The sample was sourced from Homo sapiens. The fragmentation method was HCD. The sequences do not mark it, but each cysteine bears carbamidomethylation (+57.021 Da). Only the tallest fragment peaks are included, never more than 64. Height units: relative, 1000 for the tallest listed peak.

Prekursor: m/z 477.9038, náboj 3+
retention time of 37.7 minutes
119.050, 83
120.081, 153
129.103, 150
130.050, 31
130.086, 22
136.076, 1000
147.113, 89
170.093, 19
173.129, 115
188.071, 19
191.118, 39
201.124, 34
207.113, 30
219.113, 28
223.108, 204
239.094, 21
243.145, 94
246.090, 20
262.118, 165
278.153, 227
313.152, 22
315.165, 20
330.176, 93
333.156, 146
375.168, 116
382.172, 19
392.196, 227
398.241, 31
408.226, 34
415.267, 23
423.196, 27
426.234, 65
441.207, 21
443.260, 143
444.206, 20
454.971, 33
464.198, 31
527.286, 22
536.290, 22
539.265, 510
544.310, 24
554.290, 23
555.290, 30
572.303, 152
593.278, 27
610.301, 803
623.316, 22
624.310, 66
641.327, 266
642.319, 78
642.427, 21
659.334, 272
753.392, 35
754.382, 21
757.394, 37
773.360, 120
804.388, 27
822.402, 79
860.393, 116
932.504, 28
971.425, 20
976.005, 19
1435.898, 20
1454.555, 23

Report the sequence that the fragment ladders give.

Neutral mass 1430.690 Da (precursor m/z 477.9038, 3+).

y series from the C-terminal end, starting value H2O + H+ (19.018):
y1 147.113: +128.095 = K
y2 278.153: +131.040 = M
y3 392.196: +114.043 = N
y4 539.265: +147.069 = F
y5 610.301: +71.036 = A
y6 773.360: +163.059 = Y
y7 860.393: +87.033 = S
Final y -> MH+: 571.30 = a stretch of undetermined residues

The b ions, taken from the N-terminus, build up from a proton (1.007):
b2 243.145: +242.138 = a gap (could be E + L/I, or K + N, in either order)
b3 330.176: +87.031 = S
b4 443.260: +113.084 = L/I
b5 572.303: +129.043 = E
b6 659.334: +87.031 = S
b7 822.402: +163.068 = Y

These steps get as far as [242.138]SLESYAFNMK, leaving the gaps open. Any L could be I.

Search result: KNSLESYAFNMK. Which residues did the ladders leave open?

242.138 Da is KN, whose residues add up to 242.138.
Total: 1430.686 Da calculated, 1430.690 Da from the precursor.

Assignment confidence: 99%
Identified fragments: 147.113 = y1 | 278.153 = y2 | 392.196 = y3 | 539.265 = y4 | 610.301 = y5 | 773.360 = y6 | 860.393 = y7 | 243.145 = b2 | 330.176 = b3 | 443.260 = b4 | 572.303 = b5 | 659.334 = b6 | 822.402 = b7 | 129.103 = y1-H2O | 130.086 = y1-NH3 | 375.168 = y3-NH3 | 593.278 = y5-NH3 | 971.425 = y8-H2O | 313.152 = b3-NH3 | 426.234 = b4-NH3 | 554.290 = b5-H2O | 641.327 = b6-H2O | 804.388 = b7-H2O | 415.267 = a4 | 544.310 = a5 | 173.129 = internal SL-CO | 191.118 = internal AF-CO | 201.124 = internal SL | 219.113 = internal AF | 246.090 = internal NM | 262.118 = internal FN | 315.165 = internal NSL | 333.156 = internal AFN | 444.206 = internal NSLE | 464.198 = internal AFNM | 120.081 = imm F | 136.076 = imm Y